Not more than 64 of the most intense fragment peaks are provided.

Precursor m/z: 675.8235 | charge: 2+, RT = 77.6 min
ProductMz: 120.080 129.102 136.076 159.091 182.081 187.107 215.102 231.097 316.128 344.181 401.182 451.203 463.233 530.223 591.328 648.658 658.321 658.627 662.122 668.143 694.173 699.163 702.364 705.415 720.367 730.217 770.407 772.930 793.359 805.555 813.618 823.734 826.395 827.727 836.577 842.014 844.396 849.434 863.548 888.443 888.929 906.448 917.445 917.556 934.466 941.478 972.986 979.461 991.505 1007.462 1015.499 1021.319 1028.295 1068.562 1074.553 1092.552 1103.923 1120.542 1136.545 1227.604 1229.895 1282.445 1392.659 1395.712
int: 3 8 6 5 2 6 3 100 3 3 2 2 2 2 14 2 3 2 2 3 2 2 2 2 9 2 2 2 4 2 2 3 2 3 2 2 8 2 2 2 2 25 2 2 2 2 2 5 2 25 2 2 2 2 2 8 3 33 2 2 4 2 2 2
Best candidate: DVWEKWYIPD (0.99)
Elemental formula: C66H87N13O18
Calculated monoisotopic mass: 1349.6292 Da
Explained intensity: 64%
Bond coverage: 7 of 9
From protein: Glycosyltransferase 8 domain-containing protein 1 (GLT8D1, Q68CQ7)
Position in protein: 344-353
Measured neutral mass: 1349.632 Da
Residues whose order the peaks leave open: D1-V2, P9-D10
Assigned peaks: y2 = 231.097; b8 = 1120.542; b7 = 1007.462; internal KWYI = 591.328; a8 = 1092.552; b6 = 844.396; a2 = 187.107; immonium Y = 136.076; immonium W = 159.091; a7 = 979.461; y3 = 344.181; b5 = 658.321; b2 = 215.102; internal WE = 316.128; b4 = 530.223; b6-H2O = 826.395; b3 = 401.182; internal WYI = 463.233; y8 = 1136.545

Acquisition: The material is from Homo sapiens. Sample conditions: strain: C8166; material: T cell line cells; treatment: uninfected; extract: HLA class I-bound peptides (W6/32 immunoprecipitation). The spectra come from peptides that were not subjected to protease digestion. The spectra were recorded on Orbitrap Fusion Lumos.